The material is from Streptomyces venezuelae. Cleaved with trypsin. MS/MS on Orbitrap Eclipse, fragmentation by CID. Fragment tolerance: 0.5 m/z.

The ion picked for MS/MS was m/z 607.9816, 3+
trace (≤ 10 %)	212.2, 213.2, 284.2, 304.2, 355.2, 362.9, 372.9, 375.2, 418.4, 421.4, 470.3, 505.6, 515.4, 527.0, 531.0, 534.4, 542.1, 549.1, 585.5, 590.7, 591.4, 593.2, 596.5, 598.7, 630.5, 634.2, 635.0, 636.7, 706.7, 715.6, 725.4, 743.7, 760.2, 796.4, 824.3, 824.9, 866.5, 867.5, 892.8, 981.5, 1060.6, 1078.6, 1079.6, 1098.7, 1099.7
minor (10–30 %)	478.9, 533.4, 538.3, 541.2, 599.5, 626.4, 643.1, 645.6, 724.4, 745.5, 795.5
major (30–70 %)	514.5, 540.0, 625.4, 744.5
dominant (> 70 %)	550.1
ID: [+304.2071]-IDPNPDAAVSYAER
Confidence: 99%
Calculated mass: 1820.9229 Da
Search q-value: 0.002
Neutral mass: 1820.923 Da
Specificity: one end was not made by the enzyme
Residues whose order the peaks leave open: I1-D2, E13-R14
Annotation:
304.2 → y2
375.2 → y3
478.9 → b6^2+
514.5 → b7^2+
531.0 → y10-H2O^2+
533.4 → b2
534.4 → b2 isotope
538.3 → y4
540.0 → y10^2+
550.1 → b8^2+
590.7 → b9-H2O^2+
599.5 → b9^2+
625.4 → y5
626.4 → y5 isotope
630.5 → b3
643.1 → b10^2+
645.6 → y12^2+
715.6 → b11-H2O^2+
724.4 → y6
725.4 → y6 isotope
744.5 → b4
745.5 → b4 isotope
760.2 → b12^2+
795.5 → y7
796.4 → y7 isotope
866.5 → y8
867.5 → y8 isotope
981.5 → y9
1078.6 → y10
1079.6 → y10 isotope
1098.7 → b8
1099.7 → b8 isotope